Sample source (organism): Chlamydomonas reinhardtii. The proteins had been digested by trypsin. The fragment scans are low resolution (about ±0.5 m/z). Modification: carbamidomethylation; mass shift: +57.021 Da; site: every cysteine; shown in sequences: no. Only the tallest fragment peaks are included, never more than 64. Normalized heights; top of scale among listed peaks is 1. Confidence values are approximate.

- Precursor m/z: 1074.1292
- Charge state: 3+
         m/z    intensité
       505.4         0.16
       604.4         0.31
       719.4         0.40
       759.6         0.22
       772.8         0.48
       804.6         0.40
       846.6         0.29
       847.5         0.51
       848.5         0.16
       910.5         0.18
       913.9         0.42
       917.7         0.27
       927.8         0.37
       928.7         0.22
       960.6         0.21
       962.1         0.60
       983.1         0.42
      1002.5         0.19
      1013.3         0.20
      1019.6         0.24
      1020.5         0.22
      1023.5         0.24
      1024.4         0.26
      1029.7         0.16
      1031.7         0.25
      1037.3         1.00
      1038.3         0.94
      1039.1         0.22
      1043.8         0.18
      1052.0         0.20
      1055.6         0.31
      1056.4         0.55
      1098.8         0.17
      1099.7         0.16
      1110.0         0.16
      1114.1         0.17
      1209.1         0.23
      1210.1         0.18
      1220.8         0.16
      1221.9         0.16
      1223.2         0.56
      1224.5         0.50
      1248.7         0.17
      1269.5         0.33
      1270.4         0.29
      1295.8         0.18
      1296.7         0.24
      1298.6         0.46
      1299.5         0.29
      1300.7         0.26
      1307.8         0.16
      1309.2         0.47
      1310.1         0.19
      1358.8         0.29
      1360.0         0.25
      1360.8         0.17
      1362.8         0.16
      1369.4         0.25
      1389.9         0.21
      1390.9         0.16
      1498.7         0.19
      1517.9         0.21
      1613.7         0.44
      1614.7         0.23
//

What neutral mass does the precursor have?
M = (m/z − 1.00728) × 3 = 3219.366 Da.

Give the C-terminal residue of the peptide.
Arginine, symbol R.

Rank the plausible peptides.
- SGEMYRGELCDAEDNMNCQLKDVTATGR [0.99]

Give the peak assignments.
505.4 -> y5, 604.4 -> y6, 719.4 -> y7, 847.5 -> y8, 960.6 -> y9, 1248.7 -> y11, 1362.8 -> y12, 804.6 -> y14^2, 962.1 -> y17^2, 1019.6 -> y18^2, 1220.8 -> y21^2, 983.1 -> y25^3, 910.5 -> b8, 1023.5 -> b9, 1298.6 -> b11, 1498.7 -> b13, 1613.7 -> b14, 1309.2 -> b22^2, 1358.8 -> b23^2, 848.5 -> y8 iso1, 1299.5 -> b11 iso1, 1614.7 -> b14 iso1

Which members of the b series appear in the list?
b8, b9, b11, b13, b14, b22 and b23.

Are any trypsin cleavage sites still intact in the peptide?
The number of missed sites is 2: after R6 and K21.